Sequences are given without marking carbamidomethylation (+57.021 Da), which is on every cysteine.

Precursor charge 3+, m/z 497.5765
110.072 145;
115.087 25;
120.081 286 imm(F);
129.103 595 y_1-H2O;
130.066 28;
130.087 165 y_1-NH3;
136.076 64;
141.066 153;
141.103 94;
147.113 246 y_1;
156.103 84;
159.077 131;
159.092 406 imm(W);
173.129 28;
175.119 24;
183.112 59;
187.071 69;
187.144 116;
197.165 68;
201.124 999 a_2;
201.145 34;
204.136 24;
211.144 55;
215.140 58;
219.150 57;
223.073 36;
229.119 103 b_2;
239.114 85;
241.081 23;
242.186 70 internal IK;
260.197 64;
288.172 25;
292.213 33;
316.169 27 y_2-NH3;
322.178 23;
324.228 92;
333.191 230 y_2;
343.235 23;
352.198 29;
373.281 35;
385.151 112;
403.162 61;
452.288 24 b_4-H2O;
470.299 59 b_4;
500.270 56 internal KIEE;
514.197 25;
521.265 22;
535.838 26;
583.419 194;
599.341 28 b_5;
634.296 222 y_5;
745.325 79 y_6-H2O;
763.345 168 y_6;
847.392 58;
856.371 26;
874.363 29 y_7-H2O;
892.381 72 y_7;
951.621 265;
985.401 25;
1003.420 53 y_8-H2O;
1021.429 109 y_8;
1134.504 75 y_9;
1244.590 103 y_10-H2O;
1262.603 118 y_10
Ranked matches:
1) DIKIEEEN(-nh3)GFWK, probability 70%
2) something else, probability 30%

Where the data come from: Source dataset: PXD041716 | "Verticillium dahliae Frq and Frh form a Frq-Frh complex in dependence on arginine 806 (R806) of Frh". The sample was prepared from Verticillium dahliae JR2. Sample conditions: strain: JR2; material: mycelium; medium: simulated xylem medium; time: 2 days; extract: GFP pull-down eluate. Proteins were digested with trypsin. Analysis was carried out on Q Exactive HF. The peak lists were processed by MaxQuant, which moves fragments of known charge to their 1+ m/z.